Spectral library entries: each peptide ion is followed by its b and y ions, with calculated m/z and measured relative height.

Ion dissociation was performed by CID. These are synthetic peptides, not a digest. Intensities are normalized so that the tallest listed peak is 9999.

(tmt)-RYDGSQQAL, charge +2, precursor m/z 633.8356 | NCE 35
• 331.198(500) = y3
• 361.195(200) = b4²⁺
• 386.271(500) = b1
• 404.711(200) = b5²⁺
• 459.256(200) = y4
• 468.740(800) = b6²⁺
• 532.770(5000) = b7²⁺
• 546.288(300) = y5
• 549.335(400) = b2
• 568.288(6601) = b8²⁺
• 603.310(2800) = y6
• 664.362(9999) = b3
• 721.383(200) = b4
• 881.400(100) = y8
• 936.474(400) = b6
• 1064.532(200) = b7

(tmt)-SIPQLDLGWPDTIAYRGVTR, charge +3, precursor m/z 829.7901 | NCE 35
• 317.202(800) = b1
• 376.214(200) = y6²⁺
• 430.286(1500) = b2
• 432.257(400) = y4
• 518.799(2700) = y9²⁺
• 624.838(800) = y11²⁺
• 655.398(500) = b4
• 717.878(400) = y12²⁺
• 746.389(600) = y13²⁺
• 751.421(100) = y6
• 768.482(300) = b5
• 802.931(9999) = y14²⁺
• 860.444(400) = y15²⁺
• 883.509(3300) = b6
• 916.986(100) = y16²⁺
• 996.593(400) = b7
• 1028.557(300) = b16²⁺
• 1029.542(5297) = y18²⁺
• 1036.590(500) = y9
• 1053.614(1200) = b8
• 1057.068(200) = b17²⁺
• 1086.084(800) = y19²⁺
• 1157.126(500) = b19²⁺
• 1239.693(600) = b9
• 1248.670(300) = y11
• 1451.773(700) = b11

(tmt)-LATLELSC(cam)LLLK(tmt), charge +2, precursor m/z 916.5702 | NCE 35
• 343.254(2700) = b1
• 376.276(7001) = y1
• 414.291(3200) = b2
• 489.360(5497) = y2
• 515.339(3999) = b3
• 602.444(4099) = y3
• 628.423(3701) = b4
• 715.528(2900) = y4
• 745.447(100) = y11²⁺
• 757.466(9999) = b5
• 870.550(8598) = b6
• 875.559(4399) = y5
• 957.582(3401) = b7
• 962.591(7997) = y6
• 1075.675(7201) = y7
• 1117.612(1600) = b8
• 1204.717(6201) = y8
• 1230.697(3601) = b9
• 1317.801(3200) = y9
• 1343.781(7099) = b10
• 1418.849(3999) = y10
• 1456.865(4299) = b11
• 1489.886(4599) = y11

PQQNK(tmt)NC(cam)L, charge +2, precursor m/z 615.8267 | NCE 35
• 226.119(3401) = b2
• 292.133(2300) = y2
• 354.177(3200) = b3
• 382.220(900) = y4²⁺
• 406.175(3200) = y3
• 413.243(3899) = b5²⁺
• 439.242(1800) = y5²⁺
• 468.220(3999) = b4
• 470.264(7201) = b6²⁺
• 503.271(7402) = y6²⁺
• 550.279(9999) = b7²⁺
• 567.300(2500) = y7²⁺
• 763.433(2500) = y4
• 825.478(4099) = b5
• 877.476(3601) = y5
• 939.521(1100) = b6
• 1005.535(8500) = y6
• 1133.594(200) = y7

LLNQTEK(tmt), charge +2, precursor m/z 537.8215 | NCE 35
• 227.175(700) = b2
• 341.218(1200) = b3
• 367.716(1100) = y4²⁺
• 376.276(6899) = y1
• 424.737(9999) = y5²⁺
• 469.277(2900) = b4
• 481.279(1899) = y6²⁺
• 505.318(8398) = y2
• 570.325(1999) = b5
• 606.366(5800) = y3
• 699.367(2500) = b6
• 734.425(2099) = y4
• 848.468(2400) = y5
• 961.552(200) = y6

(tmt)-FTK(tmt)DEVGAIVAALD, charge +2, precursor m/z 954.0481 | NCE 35
• 377.239(100) = b1
• 618.355(700) = b7²⁺
• 653.874(2700) = b8²⁺
• 710.416(5400) = b9²⁺
• 759.950(7001) = b10²⁺
• 795.469(9999) = b11²⁺
• 828.483(200) = y9
• 830.987(200) = b12²⁺
• 835.544(300) = b3
• 887.529(200) = b13²⁺
• 1079.614(200) = b5
• 1178.682(400) = b6
• 1235.704(100) = b7
• 1306.741(400) = b8
• 1419.825(300) = b9
• 1518.893(200) = b10

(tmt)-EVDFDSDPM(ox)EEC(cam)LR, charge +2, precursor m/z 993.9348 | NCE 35
• 359.213(500) = b1
• 448.234(300) = y3
• 458.281(400) = b2
• 573.308(2600) = b3
• 577.276(400) = y4
• 720.377(300) = b4
• 835.404(3300) = b5
• 922.436(300) = b6
• 950.407(7201) = y7
• 1037.463(9999) = b7
• 1065.434(100) = y8
• 1134.515(200) = b8
• 1152.466(1600) = y9
• 1267.493(200) = y10
• 1410.593(200) = b10
• 1414.561(1400) = y11
• 1529.588(200) = y12
• 1539.636(200) = b11
• 1628.657(300) = y13
• 1812.751(200) = b13

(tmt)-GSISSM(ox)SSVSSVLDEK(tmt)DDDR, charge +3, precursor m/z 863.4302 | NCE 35
• 290.146(5000) = y2
• 405.173(1666) = y3
• 503.754(5000) = y6²⁺
• 1092.559(5000) = b17²⁺
• 1150.072(9999) = b18²⁺
• 1207.586(6664) = b19²⁺